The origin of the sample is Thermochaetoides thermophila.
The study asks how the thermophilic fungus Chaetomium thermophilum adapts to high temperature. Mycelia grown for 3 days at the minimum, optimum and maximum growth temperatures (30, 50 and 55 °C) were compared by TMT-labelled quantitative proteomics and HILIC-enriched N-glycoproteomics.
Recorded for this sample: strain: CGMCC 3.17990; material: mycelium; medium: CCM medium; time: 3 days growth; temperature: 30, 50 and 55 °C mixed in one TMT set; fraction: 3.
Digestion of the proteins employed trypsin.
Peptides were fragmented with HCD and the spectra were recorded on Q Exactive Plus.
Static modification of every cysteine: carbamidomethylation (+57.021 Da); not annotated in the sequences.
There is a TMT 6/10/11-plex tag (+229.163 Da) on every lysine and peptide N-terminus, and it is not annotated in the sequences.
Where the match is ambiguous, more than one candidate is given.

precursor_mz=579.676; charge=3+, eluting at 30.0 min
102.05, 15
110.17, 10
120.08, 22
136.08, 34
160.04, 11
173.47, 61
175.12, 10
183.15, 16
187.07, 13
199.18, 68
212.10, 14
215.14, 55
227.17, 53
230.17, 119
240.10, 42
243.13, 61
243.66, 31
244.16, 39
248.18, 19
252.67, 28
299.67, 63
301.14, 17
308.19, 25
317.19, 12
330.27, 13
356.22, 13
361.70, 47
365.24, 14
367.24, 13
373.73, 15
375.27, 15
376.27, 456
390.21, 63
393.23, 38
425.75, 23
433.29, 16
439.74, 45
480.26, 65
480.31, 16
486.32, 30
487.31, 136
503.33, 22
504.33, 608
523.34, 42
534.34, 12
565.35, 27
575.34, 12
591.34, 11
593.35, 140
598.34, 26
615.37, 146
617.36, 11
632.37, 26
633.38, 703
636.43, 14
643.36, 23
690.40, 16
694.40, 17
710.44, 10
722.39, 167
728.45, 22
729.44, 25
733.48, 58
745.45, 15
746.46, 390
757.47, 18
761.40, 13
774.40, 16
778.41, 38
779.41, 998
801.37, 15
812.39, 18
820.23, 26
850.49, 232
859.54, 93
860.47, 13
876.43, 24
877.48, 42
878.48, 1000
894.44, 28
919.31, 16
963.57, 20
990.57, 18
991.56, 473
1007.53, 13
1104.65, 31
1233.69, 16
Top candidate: YSIEGVLLEQK
How sure: 0.99
Monoisotopic mass: 1736.0126 Da | Matched intensity: 85% | Backbone bonds with an ion: 10 of 10 | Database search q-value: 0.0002 | Taxon: Chaetomium thermophilum | Residues whose order the peaks leave open: none
Ion assignments:
878.48 → b6
779.41 → b5
633.38 → y3
504.33 → y2
991.56 → b7
376.27 → y1
746.46 → y4
850.49 → a6
722.39 → b4
615.37 → y3-H2O
593.35 → b3
487.31 → y2-NH3
230.17 → cleaved tag
859.54 → y5
199.18 → internal LL-CO
480.26 → b2
243.13 → internal IE
215.14 → internal IE-CO
227.17 → internal LL
244.16 → y2-NH3 2+
393.23 → b1
136.08 → Imm-Y
1104.65 → b8
486.32 → y2-H2O
252.67 → y2 2+
565.35 → a3
729.44 → y4-NH3
308.19 → y3-H2O 2+
728.45 → y4-H2O
963.57 → a7
694.40 → a4
1233.69 → b9
102.05 → Imm-E
373.73 → y4 2+
365.24 → a1
187.07 → internal EG
860.47 → b6-H2O
356.22 → internal LLE
761.40 → b5-H2O
317.19 → y3 2+
575.34 → b3-H2O